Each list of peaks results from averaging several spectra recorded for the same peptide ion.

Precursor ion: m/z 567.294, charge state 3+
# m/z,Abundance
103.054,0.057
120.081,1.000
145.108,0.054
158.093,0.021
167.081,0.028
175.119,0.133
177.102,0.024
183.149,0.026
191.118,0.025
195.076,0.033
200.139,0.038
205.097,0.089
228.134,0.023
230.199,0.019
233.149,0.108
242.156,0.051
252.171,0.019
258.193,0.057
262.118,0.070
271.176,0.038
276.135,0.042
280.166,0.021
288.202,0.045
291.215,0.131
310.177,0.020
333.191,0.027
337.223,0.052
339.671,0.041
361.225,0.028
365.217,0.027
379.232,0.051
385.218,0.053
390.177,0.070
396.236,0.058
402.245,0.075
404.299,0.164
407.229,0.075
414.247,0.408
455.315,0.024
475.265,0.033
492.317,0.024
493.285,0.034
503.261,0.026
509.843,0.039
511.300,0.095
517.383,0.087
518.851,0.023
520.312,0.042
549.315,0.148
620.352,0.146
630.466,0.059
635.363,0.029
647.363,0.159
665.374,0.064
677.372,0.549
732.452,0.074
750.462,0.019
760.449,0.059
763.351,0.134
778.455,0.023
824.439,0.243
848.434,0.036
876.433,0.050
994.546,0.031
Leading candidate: (itraq4)-LSS(ph)PPGLFGAFNIR - medium; (itraq4)-LS(ph)SPPGLFGAFNIR - very low
Too few site-determining ions to place the modification firmly.
Taxon: Mus musculus
Peaks accounted for for the first candidate:
mz,ion
175.119,y1+
288.202,y2+
402.245,y3+
549.315,y4+
620.352,y5+
677.372,y6+
824.439,y7+
994.546,y9+
258.193,b1+
763.351,b6+
876.433,b7+
158.093,y1-NH3+
271.176,y2-NH3+
385.218,y3-NH3+
414.247,b3-H3PO4+
511.300,b4-H3PO4+
665.374,b6-H3PO4+
778.455,b7-H3PO4+
230.199,a1+
848.434,a7+
177.102,int(FG-CO)
200.139,int(NI-CO)
205.097,int(FG)
228.134,int(NI)
262.118,int(FN)
276.135,int(FGA)
365.217,int(PPGL)
390.177,int(GAFN)
120.081,F immonium
145.108,intact tag

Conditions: The sample is from Mus musculus. The peptide ions were fragmented by HCD.